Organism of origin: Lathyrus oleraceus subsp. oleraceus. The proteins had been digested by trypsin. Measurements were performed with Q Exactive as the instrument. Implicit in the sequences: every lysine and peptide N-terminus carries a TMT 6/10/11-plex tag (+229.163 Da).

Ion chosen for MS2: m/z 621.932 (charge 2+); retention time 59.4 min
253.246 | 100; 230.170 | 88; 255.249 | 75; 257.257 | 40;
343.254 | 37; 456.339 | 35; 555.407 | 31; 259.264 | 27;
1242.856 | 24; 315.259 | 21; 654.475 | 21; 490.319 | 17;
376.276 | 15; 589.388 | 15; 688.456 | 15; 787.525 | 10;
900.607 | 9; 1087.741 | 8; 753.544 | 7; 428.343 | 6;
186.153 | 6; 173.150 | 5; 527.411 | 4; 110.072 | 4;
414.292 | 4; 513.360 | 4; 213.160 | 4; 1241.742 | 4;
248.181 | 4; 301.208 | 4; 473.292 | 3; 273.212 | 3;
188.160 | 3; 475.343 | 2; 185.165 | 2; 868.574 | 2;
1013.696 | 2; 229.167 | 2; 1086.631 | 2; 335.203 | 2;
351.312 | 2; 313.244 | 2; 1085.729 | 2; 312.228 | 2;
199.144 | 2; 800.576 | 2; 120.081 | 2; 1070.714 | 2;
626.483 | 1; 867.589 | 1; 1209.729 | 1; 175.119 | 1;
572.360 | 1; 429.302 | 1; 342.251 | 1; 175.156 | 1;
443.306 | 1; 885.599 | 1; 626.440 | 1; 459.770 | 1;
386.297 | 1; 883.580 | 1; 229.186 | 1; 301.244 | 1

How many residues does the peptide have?
7 residues in total.

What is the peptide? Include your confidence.
LLVVVNK - 99%

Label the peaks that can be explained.
230.170 -> intact tag, 312.228 -> int LVV, 315.259 -> a1, 343.254 -> b1, 376.276 -> y1, 428.343 -> a2, 456.339 -> b2, 473.292 -> y2-NH3, 490.319 -> y2, 527.411 -> a3, 555.407 -> b3, 572.360 -> y3-NH3, 589.388 -> y3, 626.483 -> a4, 654.475 -> b4, 688.456 -> y4, 753.544 -> b5, 787.525 -> y5, 867.589 -> b6, 883.580 -> y6-NH3, 900.607 -> y6, 1242.856 -> parent

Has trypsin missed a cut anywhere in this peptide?
No site was missed.

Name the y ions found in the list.
y1, y2, y3, y4, y5 and y6.